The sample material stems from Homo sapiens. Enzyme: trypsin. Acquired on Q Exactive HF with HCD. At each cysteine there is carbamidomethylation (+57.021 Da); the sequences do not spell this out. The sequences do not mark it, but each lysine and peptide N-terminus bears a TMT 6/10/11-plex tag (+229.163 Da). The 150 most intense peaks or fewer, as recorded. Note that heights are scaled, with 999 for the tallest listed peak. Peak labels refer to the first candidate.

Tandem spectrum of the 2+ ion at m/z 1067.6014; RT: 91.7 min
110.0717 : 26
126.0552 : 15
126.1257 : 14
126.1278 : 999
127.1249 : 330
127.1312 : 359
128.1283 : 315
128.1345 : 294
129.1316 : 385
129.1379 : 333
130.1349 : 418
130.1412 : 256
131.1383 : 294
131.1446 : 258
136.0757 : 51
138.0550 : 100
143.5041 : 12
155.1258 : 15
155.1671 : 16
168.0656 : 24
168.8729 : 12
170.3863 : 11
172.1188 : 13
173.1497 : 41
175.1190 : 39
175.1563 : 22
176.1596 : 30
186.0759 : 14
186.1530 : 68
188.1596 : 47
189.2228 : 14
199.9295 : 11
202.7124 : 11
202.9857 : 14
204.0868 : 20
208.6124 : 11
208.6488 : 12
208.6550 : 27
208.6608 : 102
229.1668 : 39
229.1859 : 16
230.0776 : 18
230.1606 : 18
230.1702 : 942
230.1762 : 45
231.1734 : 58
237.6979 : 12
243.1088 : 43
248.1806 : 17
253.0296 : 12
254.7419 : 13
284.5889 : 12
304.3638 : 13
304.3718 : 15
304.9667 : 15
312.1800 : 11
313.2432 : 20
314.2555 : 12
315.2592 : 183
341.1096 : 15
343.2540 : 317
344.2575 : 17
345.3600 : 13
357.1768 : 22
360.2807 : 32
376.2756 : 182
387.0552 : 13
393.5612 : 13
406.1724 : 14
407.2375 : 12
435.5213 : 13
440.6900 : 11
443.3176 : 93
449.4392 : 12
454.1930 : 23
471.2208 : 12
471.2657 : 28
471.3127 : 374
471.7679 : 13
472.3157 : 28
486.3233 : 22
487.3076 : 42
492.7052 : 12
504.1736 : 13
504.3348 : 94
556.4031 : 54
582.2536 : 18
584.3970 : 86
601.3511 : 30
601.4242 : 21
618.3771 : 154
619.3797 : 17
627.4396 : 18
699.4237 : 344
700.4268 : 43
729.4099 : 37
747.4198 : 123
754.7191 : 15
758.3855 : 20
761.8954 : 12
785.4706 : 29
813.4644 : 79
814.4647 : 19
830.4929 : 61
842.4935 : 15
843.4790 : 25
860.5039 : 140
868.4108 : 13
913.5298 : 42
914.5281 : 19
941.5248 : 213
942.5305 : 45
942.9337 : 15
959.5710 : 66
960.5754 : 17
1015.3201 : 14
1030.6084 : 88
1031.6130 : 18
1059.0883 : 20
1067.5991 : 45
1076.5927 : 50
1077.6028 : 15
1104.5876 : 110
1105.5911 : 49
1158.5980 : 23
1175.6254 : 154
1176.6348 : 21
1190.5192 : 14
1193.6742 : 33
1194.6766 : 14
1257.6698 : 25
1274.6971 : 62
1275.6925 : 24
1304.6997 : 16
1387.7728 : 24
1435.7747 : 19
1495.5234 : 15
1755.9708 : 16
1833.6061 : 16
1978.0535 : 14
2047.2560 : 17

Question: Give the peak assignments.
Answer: 376.2756: y1, 504.3348: y2, 618.3771: y3, 747.4198: y4, 860.5039: y5, 959.5710: y6, 1030.6084: y7, 1193.6742: y8, 1435.7747: y10, 343.2540: b1, 471.3127: b2, 584.3970: b3, 699.4237: b4, 813.4644: b5, 941.5248: b6, 1104.5876: b7, 1175.6254: b8, 1274.6971: b9, 1387.7728: b10, 486.3233: y2-18, 487.3076: y2-17, 601.3511: y3-17, 729.4099: y4-18, 842.4935: y5-18, 843.4790: y5-17, 1304.6997: y9-17, 1158.5980: b8-17, 1257.6698: b9-17, 315.2592: a1, 443.3176: a2, 556.4031: a3, 785.4706: a5, 913.5298: a6, 1076.5927: a7, 1059.0883: precursor-17^2+, 1067.5991: precursor^2+, 230.0776: internal DN, 243.1088: internal NQ, 357.1768: internal QLD, 406.1724: internal NQY, 471.2208: internal QLDN, 136.0757: imm Y, 230.1702: whole tag, 126.1257: tag reporter, 126.1278: tag reporter, 127.1249: tag reporter, 127.1312: tag reporter, 128.1283: tag reporter, 128.1345: tag reporter, 129.1316: tag reporter, 129.1379: tag reporter, 130.1349: tag reporter, 130.1412: tag reporter, 131.1383: tag reporter, 131.1446: tag reporter, 231.1734: whole tag isotope, 344.2575: b1 isotope, 472.3157: b2 isotope, 619.3797: y3 isotope, 700.4268: b4 isotope, 814.4647: b5 isotope, 914.5281: a6 isotope, 942.5305: b6 isotope, 960.5754: y6 isotope, 1031.6130: y7 isotope, 1077.6028: a7 isotope, 1105.5911: b7 isotope, 1176.6348: b8 isotope, 1194.6766: y8 isotope, 1275.6925: b9 isotope

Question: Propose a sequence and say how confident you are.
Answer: LQLDNQYAVLENQK [99%]

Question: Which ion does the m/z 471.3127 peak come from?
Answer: m/z 471.3127 is due to b2, that is, the first 2 residues (LQ), charge 1+.

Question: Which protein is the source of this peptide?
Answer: Protein CDV3 homolog (CDV3, Q9UKY7), residues 238 to 251.

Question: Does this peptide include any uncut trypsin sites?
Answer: The peptide contains none.